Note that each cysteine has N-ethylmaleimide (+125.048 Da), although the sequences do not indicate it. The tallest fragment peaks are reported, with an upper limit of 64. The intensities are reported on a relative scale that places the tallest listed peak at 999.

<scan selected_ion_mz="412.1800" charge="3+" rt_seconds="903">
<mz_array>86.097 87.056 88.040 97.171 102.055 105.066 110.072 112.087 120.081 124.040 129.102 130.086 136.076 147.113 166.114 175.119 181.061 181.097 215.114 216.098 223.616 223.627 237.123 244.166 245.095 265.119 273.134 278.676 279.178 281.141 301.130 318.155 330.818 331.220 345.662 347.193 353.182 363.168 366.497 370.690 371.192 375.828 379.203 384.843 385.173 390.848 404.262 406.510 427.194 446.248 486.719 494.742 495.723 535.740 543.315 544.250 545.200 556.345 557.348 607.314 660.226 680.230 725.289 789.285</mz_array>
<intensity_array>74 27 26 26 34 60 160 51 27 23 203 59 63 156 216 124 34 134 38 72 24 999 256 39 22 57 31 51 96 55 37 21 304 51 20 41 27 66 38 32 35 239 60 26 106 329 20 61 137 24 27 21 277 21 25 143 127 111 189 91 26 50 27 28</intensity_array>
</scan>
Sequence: M[Oxidation]PHYEDDRR
Estimated probability: 99%
Modified residues: oxidation on M1; Molecular formula: C50H75N17O18S; Calculated monoisotopic mass: 1233.5197 Da; Observed mass: 1233.518 Da; Residues the ladder does not order: none
Ion assignments: 88.040 = Imm-D; 102.055 = Imm-E; 110.072 = Imm-H; 112.087 = Imm-R-NH3; 136.076 = Imm-Y; 166.114 = y2++; 175.119 = y1+; 181.097 = b2-CH4SO+; 215.114 = y3-NH3++; 223.627 = y3++; 245.095 = b2+; 273.134 = internal-HY-CO; 281.141 = y4++; 301.130 = internal-HY; 318.155 = b3-CH4SO+; 330.818 = y7+++; 331.220 = y2+; 345.662 = y5++; 363.168 = y8+++; 390.848 = precursor-CH4SO+++; 427.194 = y6++; 446.248 = y3+; 486.719 = y7-H2O++; 495.723 = y7++; 535.740 = y8-NH3++; 544.250 = y8++; 545.200 = internal-HYED; 725.289 = b6-CH4SO+; 789.285 = b6+

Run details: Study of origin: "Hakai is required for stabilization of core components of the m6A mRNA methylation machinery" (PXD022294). Species sampled: Drosophila melanogaster. Sample conditions: strain: S2R+; material: cells; genotype: control knockdown (lacZ dsRNA). enzyme=trypsin. Which instrument and fragmentation? Q Exactive Plus and HCD.